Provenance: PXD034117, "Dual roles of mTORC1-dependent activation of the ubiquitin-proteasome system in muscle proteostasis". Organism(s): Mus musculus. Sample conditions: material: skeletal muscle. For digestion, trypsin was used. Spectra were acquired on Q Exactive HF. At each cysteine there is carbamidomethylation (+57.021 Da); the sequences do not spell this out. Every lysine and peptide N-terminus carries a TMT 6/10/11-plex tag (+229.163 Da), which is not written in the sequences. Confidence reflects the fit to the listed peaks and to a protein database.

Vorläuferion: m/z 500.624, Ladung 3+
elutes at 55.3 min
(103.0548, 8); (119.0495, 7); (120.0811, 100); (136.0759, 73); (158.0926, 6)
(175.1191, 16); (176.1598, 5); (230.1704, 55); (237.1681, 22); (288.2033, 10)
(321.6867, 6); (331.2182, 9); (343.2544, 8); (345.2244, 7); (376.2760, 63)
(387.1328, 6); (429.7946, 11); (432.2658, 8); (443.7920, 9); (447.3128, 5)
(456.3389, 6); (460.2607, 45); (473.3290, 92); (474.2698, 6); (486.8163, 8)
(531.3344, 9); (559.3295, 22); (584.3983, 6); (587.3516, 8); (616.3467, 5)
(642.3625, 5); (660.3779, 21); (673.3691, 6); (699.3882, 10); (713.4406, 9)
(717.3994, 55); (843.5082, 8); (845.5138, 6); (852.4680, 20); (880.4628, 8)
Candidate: TEVTGYFPK (99%)
PTMs: only the fixed ones
Calculated monoisotopic mass: 1498.8437 Da
Cleavages seen: 8 of 8
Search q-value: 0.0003
Protein match: Lysosomal alpha-glucosidase (Gaa, P70699)
Location: 761-769
Organism: Mus musculus
Precursor neutral mass: 1498.850 Da
Order not shown by the fragments: none
Peak labels: imm(F) (120.0811), imm(Y) (136.0759), tag ion (230.1704), y2^2 (237.1681), b1 (331.2182), y1 (376.2760), a2 (432.2658), b2 (460.2607), y2 (473.3290), a3 (531.3344), b3 (559.3295), b4-H2O (642.3625), b4 (660.3779), b5-H2O (699.3882), b5 (717.3994), a6 (852.4680), b6 (880.4628)